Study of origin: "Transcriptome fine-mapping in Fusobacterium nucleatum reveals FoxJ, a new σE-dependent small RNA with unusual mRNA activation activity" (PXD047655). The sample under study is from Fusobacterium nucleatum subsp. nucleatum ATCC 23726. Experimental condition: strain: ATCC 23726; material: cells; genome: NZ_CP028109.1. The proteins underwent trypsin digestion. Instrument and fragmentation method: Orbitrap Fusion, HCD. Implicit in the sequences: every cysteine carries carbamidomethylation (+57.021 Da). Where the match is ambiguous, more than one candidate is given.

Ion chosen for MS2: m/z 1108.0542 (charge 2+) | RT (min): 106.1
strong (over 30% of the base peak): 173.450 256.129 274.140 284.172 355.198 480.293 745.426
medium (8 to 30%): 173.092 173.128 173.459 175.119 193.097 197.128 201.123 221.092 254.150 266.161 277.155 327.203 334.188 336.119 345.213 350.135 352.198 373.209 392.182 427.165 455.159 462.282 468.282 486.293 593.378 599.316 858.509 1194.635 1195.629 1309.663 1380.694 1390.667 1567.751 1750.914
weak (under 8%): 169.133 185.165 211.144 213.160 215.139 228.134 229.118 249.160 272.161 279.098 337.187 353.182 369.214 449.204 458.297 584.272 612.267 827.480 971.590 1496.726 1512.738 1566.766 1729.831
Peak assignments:
284.17 y2 +HK
480.29 y4 +PV
593.38 y5 +I
827.48 y7 +SF
1194.64 y10 +GYF
1309.66 y11 +N(deam)
1380.69 y12 +A
1566.77 y14 +AD
1729.83 y15 +Y
173.09 b2 +TA
274.14 b3 +T
373.21 b4 +V
486.29 b5 +I
266.16 y2-H2O
462.28 y4-H2O
256.13 b3-H2O
355.20 b4-H2O
468.28 b5-H2O
345.21 a4
458.30 a5
169.13 int. PV-CO
173.13 int. TV-CO
185.17 int. VI-CO
193.10 int. GY-CO
197.13 int. PV
201.12 int. TV
211.14 int. IP
213.16 int. VI
221.09 int. GY
249.16 int. IY-CO
254.15 int. ATV-H2O
272.16 int. ATV
277.16 int. IY
334.19 int. PVH
336.12 int. N(deam)GY
350.14 int. YAD
1195.63 y10 M+1
Potential peptides:
1) TATVIYADAN(deam)GYFSFIPVHK | fairly confident
PTMs: deamidation on N10
Calculated monoisotopic mass: 2214.0997 Da
Backbone bonds with an ion: 12 of 19
Protein match: DUF4198 domain-containing protein (HMPREF0397_1623, D5REI8)
Residues: 219-238
Protein's organism: Fusobacterium nucleatum
Precursor neutral mass: 2214.094 Da
Residues the ladder does not order: T1-A2, A7-D8, G11-F13, S14-F15, P17-V18, H19-K20